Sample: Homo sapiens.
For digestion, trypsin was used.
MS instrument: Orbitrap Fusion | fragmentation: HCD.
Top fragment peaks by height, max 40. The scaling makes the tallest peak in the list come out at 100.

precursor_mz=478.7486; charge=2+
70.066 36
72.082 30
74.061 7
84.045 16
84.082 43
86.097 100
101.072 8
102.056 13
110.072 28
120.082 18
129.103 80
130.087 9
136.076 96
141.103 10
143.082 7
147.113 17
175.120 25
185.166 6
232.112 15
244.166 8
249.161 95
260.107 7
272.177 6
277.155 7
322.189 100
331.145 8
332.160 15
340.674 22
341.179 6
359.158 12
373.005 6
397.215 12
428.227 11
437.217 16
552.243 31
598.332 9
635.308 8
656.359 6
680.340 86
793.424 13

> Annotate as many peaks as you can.
86.097 is immonium L/I; 322.189 is y2; 136.076 is immonium Y; 249.161 is a2; 680.340 is y5; 84.082 is immonium K-NH3; 552.243 is y4; 175.120 is y1; 340.674 is y5(2+); 120.082 is immonium F; 437.217 is y3; 332.160 is y5-NH3(2+); 793.424 is y6; 359.158 is int. KDD; 397.215 is y6(2+); 635.308 is b5; 277.155 is b2

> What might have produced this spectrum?
YIKDDFR
Confidence: near certain, 99%